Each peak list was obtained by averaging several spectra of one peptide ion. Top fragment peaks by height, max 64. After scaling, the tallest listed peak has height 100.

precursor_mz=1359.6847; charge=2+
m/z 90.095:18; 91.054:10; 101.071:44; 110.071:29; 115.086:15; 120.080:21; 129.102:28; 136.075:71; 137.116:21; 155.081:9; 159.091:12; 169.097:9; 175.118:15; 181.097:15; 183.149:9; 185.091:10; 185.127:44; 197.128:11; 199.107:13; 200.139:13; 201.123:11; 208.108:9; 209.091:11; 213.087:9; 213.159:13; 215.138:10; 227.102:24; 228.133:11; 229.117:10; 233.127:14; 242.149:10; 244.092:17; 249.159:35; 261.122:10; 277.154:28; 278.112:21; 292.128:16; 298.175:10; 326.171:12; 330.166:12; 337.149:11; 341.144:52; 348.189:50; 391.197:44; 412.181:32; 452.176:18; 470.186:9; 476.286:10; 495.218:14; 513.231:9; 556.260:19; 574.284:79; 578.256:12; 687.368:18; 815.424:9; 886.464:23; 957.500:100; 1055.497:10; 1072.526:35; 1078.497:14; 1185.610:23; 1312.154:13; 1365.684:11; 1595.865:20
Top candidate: LYQ(deam)PQDATTN(deam)PSLILNAAQIPEYR
Assignment confidence: 10%
Other candidates: LYQ(deam)PQ(deam)DATTNPSLILNAAQIPEYR (prob. 10%); LYQ(deam)PQDATTNPSLILNAAQ(deam)IPEYR (prob. 10%); LYQ(deam)PQDATTNPSLILN(deam)AAQIPEYR (prob. 5%); another sequence or form (prob. 65%)
Same sequence; the site is what is uncertain.
Explained peaks (top candidate):
m/z 90.095:18 "?"; 91.054:10 "?"; 101.071:44 "Imm-Q"; 110.071:29 "?"; 115.086:15 "?"; 120.080:21 "?"; 129.102:28 "?"; 136.075:71 "Imm-Y"; 137.116:21 "?"; 155.081:9 "?"; 159.091:12 "?"; 169.097:9 "?"; 175.118:15 "y1"; 181.097:15 "?"; 183.149:9 "?"; 185.091:10 "?"; 185.127:44 "?"; 197.128:11 "?"; 199.107:13 "?"; 200.139:13 "?"; 201.123:11 "?"; 208.108:9 "?"; 209.091:11 "?"; 213.087:9 "?"; 213.159:13 "?"; 215.138:10 "?"; 227.102:24 "?"; 228.133:11 "?"; 229.117:10 "?"; 233.127:14 "?"; 242.149:10 "?"; 244.092:17 "?"; 249.159:35 "a2"; 261.122:10 "?"; 277.154:28 "b2"; 278.112:21 "?"; 292.128:16 "?"; 298.175:10 "?"; 326.171:12 "?"; 330.166:12 "?"; 337.149:11 "?"; 341.144:52 "?"; 348.189:50 "?"; 391.197:44 "?"; 412.181:32 "?"; 452.176:18 "?"; 470.186:9 "?"; 476.286:10 "?"; 495.218:14 "?"; 513.231:9 "?"; 556.260:19 "?"; 574.284:79 "?"; 578.256:12 "?"; 687.368:18 "?"; 815.424:9 "?"; 886.464:23 "?"; 957.500:100 "?"; 1055.497:10 "?"; 1072.526:35 "?"; 1078.497:14 "?"; 1185.610:23 "?"; 1312.154:13 "?"; 1365.684:11 "?"; 1595.865:20 "?"

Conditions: The material is from Escherichia coli. Fragmentation technique: HCD.